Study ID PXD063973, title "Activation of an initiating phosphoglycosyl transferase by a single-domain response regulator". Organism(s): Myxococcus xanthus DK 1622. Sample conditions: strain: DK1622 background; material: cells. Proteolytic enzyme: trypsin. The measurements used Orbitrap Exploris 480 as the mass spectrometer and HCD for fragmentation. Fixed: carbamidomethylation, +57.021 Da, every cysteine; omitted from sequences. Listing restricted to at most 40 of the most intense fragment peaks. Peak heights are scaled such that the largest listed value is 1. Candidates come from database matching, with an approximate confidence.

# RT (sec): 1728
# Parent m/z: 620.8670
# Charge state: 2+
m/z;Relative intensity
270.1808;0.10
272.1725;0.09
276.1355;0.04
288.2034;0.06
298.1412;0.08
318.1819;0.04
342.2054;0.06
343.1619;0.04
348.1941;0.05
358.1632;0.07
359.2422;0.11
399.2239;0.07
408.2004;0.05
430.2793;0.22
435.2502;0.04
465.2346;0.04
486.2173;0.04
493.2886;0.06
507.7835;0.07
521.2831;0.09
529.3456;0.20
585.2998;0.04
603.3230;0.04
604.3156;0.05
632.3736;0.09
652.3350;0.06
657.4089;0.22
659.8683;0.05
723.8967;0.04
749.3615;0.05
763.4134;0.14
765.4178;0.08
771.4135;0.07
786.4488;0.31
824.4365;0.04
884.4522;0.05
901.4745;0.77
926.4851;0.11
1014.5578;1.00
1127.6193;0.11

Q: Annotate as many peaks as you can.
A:
288.2034  y2 +LR
359.2422  y3 +A
430.2793  y4 +A
529.3456  y5 +V
657.4089  y6 +Q
786.4488  y7 +E
901.4745  y8 +D
1014.5578  y9 +L
507.7835  y9²⁺
884.4522  y8-NH3
342.2054  internal-LLD
358.1632  internal-LDE
486.2173  internal-LDEQ

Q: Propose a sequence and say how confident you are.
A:
#1 LLLDEQVAALR | 99%

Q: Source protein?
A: Dipeptidyl peptidase IV (dpp4, Q1DEY9), residues 600 to 610.